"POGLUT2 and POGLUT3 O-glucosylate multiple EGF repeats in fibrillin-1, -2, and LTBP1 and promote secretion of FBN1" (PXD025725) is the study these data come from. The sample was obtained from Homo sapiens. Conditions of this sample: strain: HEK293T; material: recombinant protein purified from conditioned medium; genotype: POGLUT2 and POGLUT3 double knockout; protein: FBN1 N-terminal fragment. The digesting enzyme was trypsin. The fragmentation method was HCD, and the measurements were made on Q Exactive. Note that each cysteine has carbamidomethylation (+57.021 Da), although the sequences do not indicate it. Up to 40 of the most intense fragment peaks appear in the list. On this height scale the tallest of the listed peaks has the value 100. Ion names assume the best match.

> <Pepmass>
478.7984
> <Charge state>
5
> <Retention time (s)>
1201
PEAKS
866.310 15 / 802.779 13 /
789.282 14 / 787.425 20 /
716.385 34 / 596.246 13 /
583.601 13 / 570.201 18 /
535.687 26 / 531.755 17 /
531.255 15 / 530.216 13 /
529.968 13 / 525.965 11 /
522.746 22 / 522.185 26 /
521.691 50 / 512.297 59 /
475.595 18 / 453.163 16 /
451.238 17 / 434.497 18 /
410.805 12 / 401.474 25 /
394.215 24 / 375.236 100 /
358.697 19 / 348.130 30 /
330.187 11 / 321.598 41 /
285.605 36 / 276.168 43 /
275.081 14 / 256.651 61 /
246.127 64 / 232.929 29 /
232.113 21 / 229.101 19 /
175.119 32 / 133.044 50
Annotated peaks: 175.12 y1 +R; 276.17 y2 +T; 375.24 y3 +V; 512.30 y4 +H; 256.65 y4^2+; 330.19 y5^2+ +F; 716.39 y6 +G; 358.70 y6^2+; 787.43 y7 +A; 394.22 y7^2+; 451.24 y8^2+ +N; 531.26 y9^2+ +C; 583.60 y15^3+; 535.69 b9^2+; 866.31 b15^2+; 522.75 y9-NH3^2+; 133.04 a1; 246.13 a2; 275.08 internal CN; 531.76 y9^2+ M+1
Best candidate: CINTDGSFHCVCNAGFHVTR + a calcium ion in place of two protons (+37.947 Da) (site open) 90%
From protein: Fibrillin-1 (FBN1, P35555); Taxon: Homo sapiens